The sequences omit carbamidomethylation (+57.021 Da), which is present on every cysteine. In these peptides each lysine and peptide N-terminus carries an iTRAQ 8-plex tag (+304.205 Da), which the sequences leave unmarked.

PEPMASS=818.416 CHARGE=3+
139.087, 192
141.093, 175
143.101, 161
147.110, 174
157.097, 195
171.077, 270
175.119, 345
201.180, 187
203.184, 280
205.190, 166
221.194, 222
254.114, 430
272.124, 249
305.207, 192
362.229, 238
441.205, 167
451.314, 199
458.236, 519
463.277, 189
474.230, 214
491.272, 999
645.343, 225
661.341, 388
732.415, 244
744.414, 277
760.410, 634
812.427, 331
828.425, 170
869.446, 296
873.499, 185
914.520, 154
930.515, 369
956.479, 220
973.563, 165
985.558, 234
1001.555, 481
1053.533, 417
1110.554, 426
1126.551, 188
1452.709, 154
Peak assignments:
  157.097 int(GV)
  171.077 int(P[Oxidation]G)
  175.119 y1
  254.114 int(P[Oxidation]GT-H2O)
  272.124 int(P[Oxidation]GT)
  441.205 y4-NH3
  458.236 y4
  463.277 a2
  491.272 b2
  661.341 b4
  732.415 a5
  760.410 b5
  812.427 y8
  869.446 y9
  873.499 b6
  930.515 b7
  956.479 y10
  973.563 a8
  1001.555 b8
  1053.533 y11
  1110.554 y12
  1452.709 y16
Suggested sequence: GEP[Oxidation]GVLGAP[Oxidation]GTAGPSGPSGLPGER (confidence 0.70)
Precursor neutral mass: 2452.226 Da

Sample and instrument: This one is from Sus scrofa domesticus. Sample details: run type: fraction series; strain: Duroc x Landrace x Large White crossbred; material: longissimus dorsi skeletal muscle; multiplexed diets: control (1.31% lysine), lysine deficiency (0.83% lysine), lysine rescue, pooled reference; fraction: 12. Protein cleavage by trypsin. Acquisition details: instrument Orbitrap Fusion, fragmentation HCD.